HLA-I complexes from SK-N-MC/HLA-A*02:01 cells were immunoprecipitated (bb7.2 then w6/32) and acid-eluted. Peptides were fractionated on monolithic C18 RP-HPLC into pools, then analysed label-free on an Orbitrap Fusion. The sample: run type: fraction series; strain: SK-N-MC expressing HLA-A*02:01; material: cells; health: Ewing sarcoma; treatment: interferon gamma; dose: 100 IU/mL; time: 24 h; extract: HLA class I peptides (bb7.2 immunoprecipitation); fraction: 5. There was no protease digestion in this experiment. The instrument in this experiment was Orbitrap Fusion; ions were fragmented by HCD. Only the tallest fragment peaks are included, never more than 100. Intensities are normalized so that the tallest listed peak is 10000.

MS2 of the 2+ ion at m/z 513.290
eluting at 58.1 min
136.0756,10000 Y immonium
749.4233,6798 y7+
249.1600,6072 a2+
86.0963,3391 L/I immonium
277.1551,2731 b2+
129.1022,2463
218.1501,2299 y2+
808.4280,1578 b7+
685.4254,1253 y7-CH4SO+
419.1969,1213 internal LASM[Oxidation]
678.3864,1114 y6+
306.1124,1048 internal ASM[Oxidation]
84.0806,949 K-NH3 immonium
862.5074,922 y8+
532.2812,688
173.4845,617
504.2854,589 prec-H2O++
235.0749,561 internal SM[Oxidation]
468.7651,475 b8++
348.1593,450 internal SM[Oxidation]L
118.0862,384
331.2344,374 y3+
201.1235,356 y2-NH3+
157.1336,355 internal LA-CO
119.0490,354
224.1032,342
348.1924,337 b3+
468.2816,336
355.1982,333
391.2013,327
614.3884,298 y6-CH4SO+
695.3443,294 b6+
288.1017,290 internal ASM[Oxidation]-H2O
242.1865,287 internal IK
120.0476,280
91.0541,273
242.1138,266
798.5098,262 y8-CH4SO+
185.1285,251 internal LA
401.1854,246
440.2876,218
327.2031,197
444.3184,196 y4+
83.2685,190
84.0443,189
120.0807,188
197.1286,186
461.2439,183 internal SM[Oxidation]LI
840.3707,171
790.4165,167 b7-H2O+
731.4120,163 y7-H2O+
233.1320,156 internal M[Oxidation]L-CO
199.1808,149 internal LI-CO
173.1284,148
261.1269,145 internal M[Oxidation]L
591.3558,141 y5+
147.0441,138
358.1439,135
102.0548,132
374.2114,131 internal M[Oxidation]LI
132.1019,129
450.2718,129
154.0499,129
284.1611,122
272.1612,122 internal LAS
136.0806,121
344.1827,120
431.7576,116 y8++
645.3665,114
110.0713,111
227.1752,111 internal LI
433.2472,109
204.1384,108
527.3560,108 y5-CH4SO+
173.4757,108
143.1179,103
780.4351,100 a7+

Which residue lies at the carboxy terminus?
Alanine, A.

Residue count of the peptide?
9 residues in total.

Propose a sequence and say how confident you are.
1. YLASM[Oxidation]LIKA [99%]

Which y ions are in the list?
y2, y3, y4, y5, y6, y7 and y8.